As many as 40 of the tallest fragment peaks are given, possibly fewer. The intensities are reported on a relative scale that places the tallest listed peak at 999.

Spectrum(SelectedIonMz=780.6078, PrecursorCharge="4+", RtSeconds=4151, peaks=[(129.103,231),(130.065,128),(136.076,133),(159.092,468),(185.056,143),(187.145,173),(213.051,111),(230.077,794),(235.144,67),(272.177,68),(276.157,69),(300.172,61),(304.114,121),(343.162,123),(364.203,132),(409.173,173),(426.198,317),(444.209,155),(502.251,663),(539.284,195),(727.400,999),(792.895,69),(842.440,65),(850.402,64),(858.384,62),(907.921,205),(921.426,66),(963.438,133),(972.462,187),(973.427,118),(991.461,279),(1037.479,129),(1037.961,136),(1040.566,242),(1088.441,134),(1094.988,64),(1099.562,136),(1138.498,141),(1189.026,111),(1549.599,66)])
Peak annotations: 727.400 is y_6 | 230.077 is b_2 | 502.251 is y_4 | 159.092 is imm W | 426.198 is b_4-18 | 129.103 is y_1-18 | 907.921 is y_16^2 | 539.284 is b_5-18 | 444.209 is b_4 | 1138.498 is y_20^2 | 1099.562 is y_9 | 963.438 is y_17-17^2 | 364.203 is y_6^2 | 1037.479 is y_18^2 | 343.162 is b_3 | 304.114 is internal TSD | 213.051 is b_2-17 | 1189.026 is y_21^2 | 276.157 is y_2 | 792.895 is y_14^2 | 272.177 is internal LW-28 | 842.440 is y_7 | 1094.988 is y_19^2 | 850.402 is y_15^2 | 300.172 is internal LW
Ranking:
1) DNLTLWTSDMQDDGADEIKEDPKPEEK 99%
PTMs: none | Molecular formula: C131H203N33O53S | Error: +3.1 ppm | Intensity explained: 73% | Cleavages seen: 15 of 26 | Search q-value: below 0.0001 | Protein match: 14-3-3 protein 3 (TFT3, P93209) | Species: Solanum lycopersicum | Precursor neutral mass: 3118.402 Da

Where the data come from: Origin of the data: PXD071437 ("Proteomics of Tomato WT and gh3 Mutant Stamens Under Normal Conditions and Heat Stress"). Sample organism: Solanum lycopersicum. Experimental condition: strain: Micro-Tom; material: stamens from 10 mm floral buds. Enzyme used for proteolysis: trypsin. Spectra were acquired on Q Exactive.